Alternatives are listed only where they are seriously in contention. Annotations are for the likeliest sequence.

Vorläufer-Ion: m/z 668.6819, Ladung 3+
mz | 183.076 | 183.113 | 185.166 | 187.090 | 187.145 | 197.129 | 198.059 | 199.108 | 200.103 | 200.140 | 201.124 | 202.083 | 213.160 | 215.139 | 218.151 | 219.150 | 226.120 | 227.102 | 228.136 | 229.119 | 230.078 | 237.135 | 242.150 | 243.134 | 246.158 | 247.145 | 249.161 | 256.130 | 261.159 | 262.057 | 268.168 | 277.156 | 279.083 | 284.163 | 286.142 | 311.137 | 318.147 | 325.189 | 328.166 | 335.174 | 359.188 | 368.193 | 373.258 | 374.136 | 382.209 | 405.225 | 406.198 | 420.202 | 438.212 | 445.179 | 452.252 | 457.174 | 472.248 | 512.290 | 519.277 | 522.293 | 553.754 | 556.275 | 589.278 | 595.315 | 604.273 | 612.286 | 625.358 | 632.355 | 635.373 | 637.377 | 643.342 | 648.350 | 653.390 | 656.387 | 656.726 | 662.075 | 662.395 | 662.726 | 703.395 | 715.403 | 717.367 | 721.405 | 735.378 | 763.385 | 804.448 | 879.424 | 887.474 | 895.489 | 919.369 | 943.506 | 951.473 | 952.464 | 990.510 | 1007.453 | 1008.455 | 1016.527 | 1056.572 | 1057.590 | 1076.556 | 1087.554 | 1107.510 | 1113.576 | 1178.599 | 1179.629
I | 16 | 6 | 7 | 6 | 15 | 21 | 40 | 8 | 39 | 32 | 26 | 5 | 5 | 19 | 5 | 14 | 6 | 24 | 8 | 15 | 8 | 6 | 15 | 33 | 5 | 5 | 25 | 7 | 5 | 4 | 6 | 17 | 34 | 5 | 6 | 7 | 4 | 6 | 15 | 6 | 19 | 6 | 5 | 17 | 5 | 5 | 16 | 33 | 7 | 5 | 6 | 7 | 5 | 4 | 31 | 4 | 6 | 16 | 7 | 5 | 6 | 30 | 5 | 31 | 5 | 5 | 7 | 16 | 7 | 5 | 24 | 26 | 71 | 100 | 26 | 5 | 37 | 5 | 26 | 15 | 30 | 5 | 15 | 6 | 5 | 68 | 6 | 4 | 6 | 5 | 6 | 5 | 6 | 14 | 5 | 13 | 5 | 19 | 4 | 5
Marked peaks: y4 at 420.20; y5 at 519.28; y6 at 632.36; y7 at 703.40; y8 at 804.45; y9 at 951.47; y11++ at 589.28; b2 at 200.10; b3 at 328.17; y9-CH4SO at 887.47; y10-CH4SO at 1016.53; y11-CH4SO at 1113.58; b2-NH3 at 183.08; b3-NH3 at 311.14; b6-H2O at 637.38
Peptide candidates:
#1 AQQLTLTAPEM[Oxidation]TALVGGMR: almost certain, 99%
Modified residues: oxidation on M11 | Calculated mass: 2003.0180 Da | Precursor mass error: +2.9 ppm | Precursor neutral mass: 2003.024 Da

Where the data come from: The sample: organism: Escherichia coli prey with Bdellovibrio bacteriovorus predator; strain: B. bacteriovorus HD100 Δbd0875 on E. coli S17-1; material: empty bdelloplasts enriched by Percoll gradient; genotype: predator deletion of bd0875 (MIDAS adhesin). enzyme=trypsin. Which instrument and fragmentation? Q Exactive and HCD.